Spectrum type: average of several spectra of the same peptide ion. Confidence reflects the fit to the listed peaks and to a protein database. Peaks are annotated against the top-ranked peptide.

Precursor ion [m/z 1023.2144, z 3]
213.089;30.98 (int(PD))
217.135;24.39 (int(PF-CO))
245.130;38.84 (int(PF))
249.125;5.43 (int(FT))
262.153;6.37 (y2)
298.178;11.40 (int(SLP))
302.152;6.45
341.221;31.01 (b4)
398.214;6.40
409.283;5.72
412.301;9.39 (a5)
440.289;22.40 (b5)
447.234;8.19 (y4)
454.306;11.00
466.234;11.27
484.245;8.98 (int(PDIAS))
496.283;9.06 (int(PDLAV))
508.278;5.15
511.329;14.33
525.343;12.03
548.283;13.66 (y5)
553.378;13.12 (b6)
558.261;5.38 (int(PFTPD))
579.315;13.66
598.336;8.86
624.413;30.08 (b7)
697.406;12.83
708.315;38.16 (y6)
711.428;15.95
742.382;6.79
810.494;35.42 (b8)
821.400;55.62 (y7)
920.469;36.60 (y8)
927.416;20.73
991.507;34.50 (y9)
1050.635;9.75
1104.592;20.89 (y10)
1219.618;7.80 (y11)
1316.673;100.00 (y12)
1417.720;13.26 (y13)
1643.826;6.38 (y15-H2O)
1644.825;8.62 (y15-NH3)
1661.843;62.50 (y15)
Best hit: AVLGVLAWPDIASLPFTPDLAVLC[+57.0215]TNASR (0.99)
Calculated monoisotopic mass: 3066.6212 Da | Explained intensity: 81% | Source protein: Peptidyl-lysine N-acetyltransferase PatZ (patZ, P76594) | Species: Escherichia coli

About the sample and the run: The sample is from Escherichia coli. The experiment used HCD for fragmentation.